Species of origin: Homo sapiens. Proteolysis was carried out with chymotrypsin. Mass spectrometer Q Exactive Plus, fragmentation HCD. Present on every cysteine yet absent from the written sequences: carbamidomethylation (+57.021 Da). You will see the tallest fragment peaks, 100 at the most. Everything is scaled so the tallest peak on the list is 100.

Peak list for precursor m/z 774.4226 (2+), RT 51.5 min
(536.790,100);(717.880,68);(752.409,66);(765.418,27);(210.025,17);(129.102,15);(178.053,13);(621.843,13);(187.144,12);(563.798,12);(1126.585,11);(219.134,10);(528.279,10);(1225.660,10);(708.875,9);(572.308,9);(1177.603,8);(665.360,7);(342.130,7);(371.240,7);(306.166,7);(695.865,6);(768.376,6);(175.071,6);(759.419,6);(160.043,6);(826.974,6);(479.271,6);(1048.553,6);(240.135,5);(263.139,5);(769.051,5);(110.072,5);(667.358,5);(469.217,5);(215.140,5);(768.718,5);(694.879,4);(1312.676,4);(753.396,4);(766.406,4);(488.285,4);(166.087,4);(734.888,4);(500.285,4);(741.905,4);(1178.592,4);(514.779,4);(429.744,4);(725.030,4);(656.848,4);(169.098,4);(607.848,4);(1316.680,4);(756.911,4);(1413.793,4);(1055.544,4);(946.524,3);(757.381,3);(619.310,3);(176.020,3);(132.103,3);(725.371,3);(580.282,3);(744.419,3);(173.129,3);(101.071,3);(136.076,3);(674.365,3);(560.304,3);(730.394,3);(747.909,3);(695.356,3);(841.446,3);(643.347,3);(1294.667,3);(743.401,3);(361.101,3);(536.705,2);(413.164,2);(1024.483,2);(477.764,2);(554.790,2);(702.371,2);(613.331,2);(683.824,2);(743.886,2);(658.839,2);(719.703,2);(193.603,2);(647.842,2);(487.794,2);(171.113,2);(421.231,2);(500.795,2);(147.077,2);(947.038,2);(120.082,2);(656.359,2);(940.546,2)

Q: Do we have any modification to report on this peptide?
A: No, none to report.

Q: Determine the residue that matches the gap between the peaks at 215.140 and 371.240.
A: Subtraction gives 156.100, which matches the residue mass of arginine (R) (156.101).

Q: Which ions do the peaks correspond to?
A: 132.103 -> y1, 147.077 -> internal SS-CO, 171.113 -> internal AV, 175.071 -> internal SS, 187.144 -> a2, 215.140 -> b2, 219.134 -> y2, 306.166 -> y3, 371.240 -> b3, 421.231 -> b7-NH3^2+, 429.744 -> b7^2+, 479.271 -> b8^2+, 500.285 -> b4, 528.279 -> b9-NH3^2+, 536.790 -> b9^2+, 563.798 -> b10-NH3^2+, 572.308 -> b10^2+, 613.331 -> b11-NH3^2+, 621.843 -> b11^2+, 656.359 -> b12-H2O^2+, 656.848 -> b12-NH3^2+, 658.839 -> y12-NH3^2+, 665.360 -> b12^2+, 667.358 -> y12^2+, 702.371 -> b6, 708.875 -> b13^2+, 765.418 -> precursor-H2O^2+, 841.446 -> b7-NH3, 1048.553 -> y10, 1055.544 -> b9-NH3, 1126.585 -> b10-NH3, 1177.603 -> y11, 1225.660 -> b11-NH3, 1312.676 -> b12-NH3, 1316.680 -> y12-NH3

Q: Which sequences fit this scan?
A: TIRETTRVDAVSSL 99%

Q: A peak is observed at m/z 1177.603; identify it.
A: The annotation at m/z 1177.603 is y11, which stands for the last 11 residues (ETTRVDAVSSL), charge 1+.